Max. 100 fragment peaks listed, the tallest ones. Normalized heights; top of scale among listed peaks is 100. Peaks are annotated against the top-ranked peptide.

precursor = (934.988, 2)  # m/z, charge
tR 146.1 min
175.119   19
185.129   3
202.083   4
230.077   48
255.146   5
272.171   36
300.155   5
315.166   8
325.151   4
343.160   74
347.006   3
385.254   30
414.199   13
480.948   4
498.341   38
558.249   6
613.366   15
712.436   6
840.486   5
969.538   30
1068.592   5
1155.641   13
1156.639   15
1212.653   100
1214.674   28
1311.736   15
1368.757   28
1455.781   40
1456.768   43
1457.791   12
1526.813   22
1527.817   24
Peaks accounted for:
175.119,y1
272.171,y2
385.254,y3
498.341,y4
613.366,y5
712.436,y6
840.486,y7
969.538,y8
1068.592,y9
1155.641,y10
1212.653,y11
1311.736,y12
1368.757,y13
1455.781,y14
1526.813,y15
230.077,b2
343.160,b3
414.199,b4
558.249,b6
255.146,y2-NH3
325.151,b3-H2O
202.083,a2
315.166,a3
185.129,int LA
300.155,int DLA
1156.639,y10 isotope
1527.817,y15 isotope
Peptide: NDLASGVGSVEQVDILPR [very strong, 99%]
Chemical formula: C79H133N23O29
Calculated mass: 1867.9640 Da
Matched intensity: 87%
Bonds covered: 16 of 17
Protein: Phosphomannomutase/phosphoglucomutase (algC, P26276)
Location: 141-158
Protein's organism: Pseudomonas aeruginosa
Measured neutral mass: 1867.961 Da

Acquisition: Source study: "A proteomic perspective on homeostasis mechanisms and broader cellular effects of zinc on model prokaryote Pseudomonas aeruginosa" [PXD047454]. Sample source (organism): Pseudomonas aeruginosa PAO1. Peptides were generated by digestion with trypsin. Mass spectrometer: Q Exactive.